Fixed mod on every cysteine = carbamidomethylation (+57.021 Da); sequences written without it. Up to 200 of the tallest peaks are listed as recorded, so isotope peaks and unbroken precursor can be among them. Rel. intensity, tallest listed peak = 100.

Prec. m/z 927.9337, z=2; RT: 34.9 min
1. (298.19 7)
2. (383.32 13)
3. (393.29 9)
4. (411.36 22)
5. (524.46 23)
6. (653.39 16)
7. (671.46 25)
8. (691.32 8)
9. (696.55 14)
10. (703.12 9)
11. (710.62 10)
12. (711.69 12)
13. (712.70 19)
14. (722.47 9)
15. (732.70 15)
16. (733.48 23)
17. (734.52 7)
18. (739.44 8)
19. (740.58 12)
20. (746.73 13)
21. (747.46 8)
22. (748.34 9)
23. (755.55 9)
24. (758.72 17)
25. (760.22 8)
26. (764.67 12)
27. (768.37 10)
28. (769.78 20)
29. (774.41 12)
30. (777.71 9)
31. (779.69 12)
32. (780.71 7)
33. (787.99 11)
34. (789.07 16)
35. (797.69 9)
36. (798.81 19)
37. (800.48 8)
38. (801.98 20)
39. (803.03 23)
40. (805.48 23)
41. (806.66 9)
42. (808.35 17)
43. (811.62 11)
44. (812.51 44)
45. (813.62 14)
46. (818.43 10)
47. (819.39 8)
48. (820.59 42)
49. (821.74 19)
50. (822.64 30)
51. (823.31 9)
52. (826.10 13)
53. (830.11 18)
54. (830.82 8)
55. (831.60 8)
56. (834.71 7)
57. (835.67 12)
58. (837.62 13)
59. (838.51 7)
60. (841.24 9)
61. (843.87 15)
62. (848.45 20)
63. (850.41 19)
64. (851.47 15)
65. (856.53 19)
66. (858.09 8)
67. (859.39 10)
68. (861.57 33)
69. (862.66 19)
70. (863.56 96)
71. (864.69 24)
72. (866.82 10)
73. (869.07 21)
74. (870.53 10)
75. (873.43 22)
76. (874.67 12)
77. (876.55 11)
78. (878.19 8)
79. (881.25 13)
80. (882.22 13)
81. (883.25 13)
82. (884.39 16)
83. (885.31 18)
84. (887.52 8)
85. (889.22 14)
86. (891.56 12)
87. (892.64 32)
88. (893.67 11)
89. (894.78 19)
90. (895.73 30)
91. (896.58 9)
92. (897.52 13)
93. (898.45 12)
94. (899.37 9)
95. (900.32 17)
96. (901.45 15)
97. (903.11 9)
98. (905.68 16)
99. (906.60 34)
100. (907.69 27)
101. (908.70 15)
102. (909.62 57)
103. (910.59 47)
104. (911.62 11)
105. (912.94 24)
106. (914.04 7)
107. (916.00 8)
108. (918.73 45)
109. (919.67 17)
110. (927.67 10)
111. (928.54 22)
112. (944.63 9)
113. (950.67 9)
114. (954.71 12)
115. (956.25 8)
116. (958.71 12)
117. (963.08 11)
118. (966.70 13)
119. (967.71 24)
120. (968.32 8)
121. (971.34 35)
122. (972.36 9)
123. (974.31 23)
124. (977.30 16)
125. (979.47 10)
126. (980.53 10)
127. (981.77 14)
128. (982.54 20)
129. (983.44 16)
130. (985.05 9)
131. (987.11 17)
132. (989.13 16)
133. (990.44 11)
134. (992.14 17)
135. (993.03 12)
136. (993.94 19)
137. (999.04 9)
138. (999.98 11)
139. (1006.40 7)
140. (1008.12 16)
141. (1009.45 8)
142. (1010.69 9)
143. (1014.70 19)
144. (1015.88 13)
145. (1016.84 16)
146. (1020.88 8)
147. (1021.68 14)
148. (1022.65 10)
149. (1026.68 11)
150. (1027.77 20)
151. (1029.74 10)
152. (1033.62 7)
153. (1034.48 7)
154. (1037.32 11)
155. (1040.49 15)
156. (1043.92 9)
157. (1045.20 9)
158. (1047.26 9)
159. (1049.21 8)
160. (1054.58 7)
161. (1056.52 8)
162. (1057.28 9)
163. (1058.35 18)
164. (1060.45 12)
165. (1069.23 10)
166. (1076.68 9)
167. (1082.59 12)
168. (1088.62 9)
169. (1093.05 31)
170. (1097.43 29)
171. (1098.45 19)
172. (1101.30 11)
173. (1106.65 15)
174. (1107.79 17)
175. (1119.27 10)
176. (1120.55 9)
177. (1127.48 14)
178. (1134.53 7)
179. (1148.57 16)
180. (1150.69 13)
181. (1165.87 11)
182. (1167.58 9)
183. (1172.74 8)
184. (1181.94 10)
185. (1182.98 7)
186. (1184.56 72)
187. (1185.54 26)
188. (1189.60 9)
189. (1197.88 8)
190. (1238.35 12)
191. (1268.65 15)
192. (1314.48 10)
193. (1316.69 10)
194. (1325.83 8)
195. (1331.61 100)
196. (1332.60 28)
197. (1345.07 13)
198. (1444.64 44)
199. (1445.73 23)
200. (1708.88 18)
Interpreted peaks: y8 982.54; y9 1097.43; y10 1184.56; y11 1331.61; y12 1444.64; b3 298.19; b4 411.36; b5 524.46; b6 671.46; b8 873.43; b9 1033.62; b10 1148.57; b15 1708.88; b4-H2O 393.29; b6-H2O 653.39; b7-H2O 740.58; a4 383.32; parent-H2O++ 918.73; y8 isotope 983.44; y9 isotope 1098.45; y10 isotope 1185.54; y11 isotope 1332.60; y12 isotope 1445.73
Interpretation: SPLIIFSDCDM[Oxidation]ENAVK (prob. 99%)
Mods: oxidation on M11 | Mass error: -0.6 ppm | Intensity explained: 19% | Bonds covered: 9 of 15

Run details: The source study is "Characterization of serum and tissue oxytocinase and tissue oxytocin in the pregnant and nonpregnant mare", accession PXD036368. The biological source of the sample is Equus caballus. Protease used: trypsin. MS/MS acquired on Orbitrap Fusion. Low-resolution MS/MS; allow 0.5 m/z on fragment masses.